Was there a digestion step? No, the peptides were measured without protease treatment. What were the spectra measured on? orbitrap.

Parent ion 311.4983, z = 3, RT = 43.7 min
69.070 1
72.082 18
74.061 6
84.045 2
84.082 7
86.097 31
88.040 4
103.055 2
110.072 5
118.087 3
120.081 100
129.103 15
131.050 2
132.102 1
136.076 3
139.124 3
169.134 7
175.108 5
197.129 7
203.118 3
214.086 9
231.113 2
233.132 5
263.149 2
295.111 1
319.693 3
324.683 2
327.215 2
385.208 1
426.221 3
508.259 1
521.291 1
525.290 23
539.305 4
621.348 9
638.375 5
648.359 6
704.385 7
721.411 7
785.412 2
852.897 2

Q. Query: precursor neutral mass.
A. The value is 931.473 Da, the product of (m/z − 1.00728) and 3.

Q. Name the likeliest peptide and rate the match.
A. FM[Oxidation]LGRHGV [0.99]

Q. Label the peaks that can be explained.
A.
mz,ion
118.087,y1 +V
175.108,y2 +G
525.290,y5 +GRH
263.149,y5(2+)
638.375,y6 +L
319.693,y6(2+)
785.412,y7 +M[Oxidation]
295.111,b2 +FM[Oxidation]
508.259,y5-17
621.348,y6-17
721.411,y7-64
231.113,b2-64
327.215,internal-LGR
72.082,imm. V
86.097,imm. L/I
110.072,imm. H
120.081,imm. F

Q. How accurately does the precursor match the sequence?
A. The computed m/z is 311.4972; the error is therefore +3.5 ppm.

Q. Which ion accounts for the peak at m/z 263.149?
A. Ion: y5(2+). m/z: 263.149. Corresponds to the last 5 residues (GRHGV), charge 2+.